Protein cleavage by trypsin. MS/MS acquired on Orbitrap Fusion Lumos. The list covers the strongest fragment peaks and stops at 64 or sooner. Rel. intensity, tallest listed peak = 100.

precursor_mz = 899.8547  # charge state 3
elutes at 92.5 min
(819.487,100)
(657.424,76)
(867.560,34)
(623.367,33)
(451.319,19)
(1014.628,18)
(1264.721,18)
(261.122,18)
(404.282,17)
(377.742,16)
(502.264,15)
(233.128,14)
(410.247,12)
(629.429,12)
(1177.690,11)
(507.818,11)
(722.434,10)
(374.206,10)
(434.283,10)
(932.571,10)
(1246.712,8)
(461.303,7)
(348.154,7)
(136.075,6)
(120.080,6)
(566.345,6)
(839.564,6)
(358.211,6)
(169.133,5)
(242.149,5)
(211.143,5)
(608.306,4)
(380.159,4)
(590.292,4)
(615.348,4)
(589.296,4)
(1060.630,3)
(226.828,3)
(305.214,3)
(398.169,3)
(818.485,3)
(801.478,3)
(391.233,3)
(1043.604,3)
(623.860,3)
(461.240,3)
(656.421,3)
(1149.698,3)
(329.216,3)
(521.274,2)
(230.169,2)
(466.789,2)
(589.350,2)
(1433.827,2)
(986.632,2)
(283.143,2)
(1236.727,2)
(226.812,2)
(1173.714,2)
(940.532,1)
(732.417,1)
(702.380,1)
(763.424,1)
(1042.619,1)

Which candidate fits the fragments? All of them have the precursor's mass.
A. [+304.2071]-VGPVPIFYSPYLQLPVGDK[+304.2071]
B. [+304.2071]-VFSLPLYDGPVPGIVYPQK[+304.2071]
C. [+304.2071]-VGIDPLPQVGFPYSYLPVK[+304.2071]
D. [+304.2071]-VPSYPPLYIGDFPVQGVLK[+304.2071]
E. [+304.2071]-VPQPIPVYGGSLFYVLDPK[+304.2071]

A fits best. The b and y ion matches total 18 for A, 2 for B, 3 for C, 2 for D and 2 for E.

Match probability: 99%
Explained peaks: 120.08 imm. F, 136.08 imm. Y, 211.14 PI internal, 233.13 PY-CO internal, 242.15 LQ internal, 261.12 PY internal, 305.21 whole tag, 348.15 YSP internal, 358.21 PIF internal, 374.21 PYL internal, 380.16 FYS-H2O internal, 398.17 FYS internal, 404.28 b1, 410.25 y5^2, 451.32 y1, 461.24 SPYL internal, 461.30 b2, 466.79 y6^2, 502.26 PYLQ internal, 521.27 PIFY internal, 566.35 y2, 608.31 PIFYS internal, 615.35 PYLQL internal, 623.37 y3, 629.43 a4, 657.42 b4, 722.43 y4, 801.48 y5-H2O, 819.49 y5, 839.56 a6, 867.56 b6, 932.57 y6, 986.63 a7, 1014.63 b7, 1042.62 y7-H2O, 1043.60 y7-NH3, 1060.63 y7, 1149.70 a8, 1173.71 y8, 1177.69 b8, 1236.73 a9, 1246.71 b9-H2O, 1264.72 b9, 1433.83 y10